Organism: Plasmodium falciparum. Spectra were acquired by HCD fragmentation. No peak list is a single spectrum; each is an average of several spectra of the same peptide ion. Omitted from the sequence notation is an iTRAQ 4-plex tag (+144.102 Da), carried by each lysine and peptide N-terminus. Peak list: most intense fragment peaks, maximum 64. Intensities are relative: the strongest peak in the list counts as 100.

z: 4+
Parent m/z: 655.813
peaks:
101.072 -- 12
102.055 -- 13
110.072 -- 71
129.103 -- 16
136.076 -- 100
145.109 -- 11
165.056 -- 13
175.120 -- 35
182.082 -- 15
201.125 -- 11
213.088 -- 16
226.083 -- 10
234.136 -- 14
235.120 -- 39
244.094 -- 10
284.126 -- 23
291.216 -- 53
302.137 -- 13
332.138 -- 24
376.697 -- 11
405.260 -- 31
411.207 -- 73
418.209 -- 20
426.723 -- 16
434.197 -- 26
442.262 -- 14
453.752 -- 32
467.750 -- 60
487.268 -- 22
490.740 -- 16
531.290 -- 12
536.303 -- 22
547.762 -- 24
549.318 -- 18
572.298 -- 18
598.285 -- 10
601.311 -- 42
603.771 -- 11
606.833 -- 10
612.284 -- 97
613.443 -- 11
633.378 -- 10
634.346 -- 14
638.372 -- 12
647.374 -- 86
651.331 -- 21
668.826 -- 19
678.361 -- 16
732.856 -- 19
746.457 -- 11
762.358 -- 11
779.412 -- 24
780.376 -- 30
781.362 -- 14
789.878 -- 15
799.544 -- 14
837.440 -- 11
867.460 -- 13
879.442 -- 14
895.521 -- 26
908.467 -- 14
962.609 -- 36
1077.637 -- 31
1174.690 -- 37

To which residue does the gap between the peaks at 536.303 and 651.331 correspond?
Gap 115.028: aspartate (D), residue mass 115.027.

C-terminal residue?
Residue: lysine (K).

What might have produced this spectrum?
* NNNEHNINEIQNYVEDMNK, probability 99%

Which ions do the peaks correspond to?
{"101.07": "imm(Q)", "102.06": "imm(E)", "110.07": "imm(H)", "136.08": "imm(Y)", "145.11": "whole tag", "291.22": "y1", "405.26": "y2", "434.20": "b6^2+", "490.74": "b7^2+", "536.30": "y3", "547.76": "b8^2+", "603.77": "b9-17^2+", "612.28": "b9^2+", "651.33": "y4", "668.83": "b10^2+", "732.86": "b11^2+", "762.36": "y5-18", "780.38": "y5", "781.36": "b12-17^2+", "789.88": "b12^2+", "879.44": "y6"}

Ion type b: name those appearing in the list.
b6, b7, b8, b9, b10, b11 and b12.

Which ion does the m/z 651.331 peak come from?
The ion at m/z 651.331 is y4, corresponding to the last 4 residues (DMNK), charge 1+.